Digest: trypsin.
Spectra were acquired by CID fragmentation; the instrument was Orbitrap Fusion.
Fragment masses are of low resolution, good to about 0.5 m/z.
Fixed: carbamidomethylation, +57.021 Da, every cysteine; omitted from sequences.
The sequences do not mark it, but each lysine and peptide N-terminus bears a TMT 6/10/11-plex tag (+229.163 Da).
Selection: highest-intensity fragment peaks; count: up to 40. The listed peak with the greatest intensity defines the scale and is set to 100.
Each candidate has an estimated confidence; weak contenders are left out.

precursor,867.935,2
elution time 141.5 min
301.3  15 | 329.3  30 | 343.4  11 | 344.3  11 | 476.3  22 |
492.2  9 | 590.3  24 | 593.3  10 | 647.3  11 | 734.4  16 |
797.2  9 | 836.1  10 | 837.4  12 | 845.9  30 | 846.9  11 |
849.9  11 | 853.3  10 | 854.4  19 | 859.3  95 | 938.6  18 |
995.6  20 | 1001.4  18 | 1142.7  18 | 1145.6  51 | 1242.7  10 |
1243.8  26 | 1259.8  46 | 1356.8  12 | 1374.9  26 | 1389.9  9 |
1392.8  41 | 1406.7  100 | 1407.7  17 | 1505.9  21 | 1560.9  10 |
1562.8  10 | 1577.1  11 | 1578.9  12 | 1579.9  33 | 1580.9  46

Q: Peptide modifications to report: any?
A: Negative.

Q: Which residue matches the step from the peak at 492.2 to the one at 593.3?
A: Measured gap 101.1 versus residue mass 101.0: a match to threonine (T).

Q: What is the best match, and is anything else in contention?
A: VFNGSFGGFTMWR - confident

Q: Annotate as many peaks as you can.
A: a1+ = 301.3 | b1+ = 329.3 | y2-H2O+ = 343.4 | b2+ = 476.3 | y3+ = 492.2 | b3+ = 590.3 | y4+ = 593.3 | b4+ = 647.3 | b5+ = 734.4 | y7-NH3+ = 837.4 | y7+ = 854.4 | prec-H2O++ = 859.3 | b7+ = 938.6 | b8+ = 995.6 | y8+ = 1001.4 | b9+ = 1142.7 | y10+ = 1145.6 | y11-NH3+ = 1242.7 | b10+ = 1243.8 | y11+ = 1259.8 | b11-H2O+ = 1356.8 | b11+ = 1374.9 | y12+ = 1406.7 | y12+ M+1 = 1407.7 | b12+ = 1560.9

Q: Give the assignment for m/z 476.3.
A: The peak at m/z 476.3 belongs to b2+, i.e. the first 2 residues (VF), charge 1+.

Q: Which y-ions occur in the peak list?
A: y3, y4, y7, y8, y10, y11 and y12.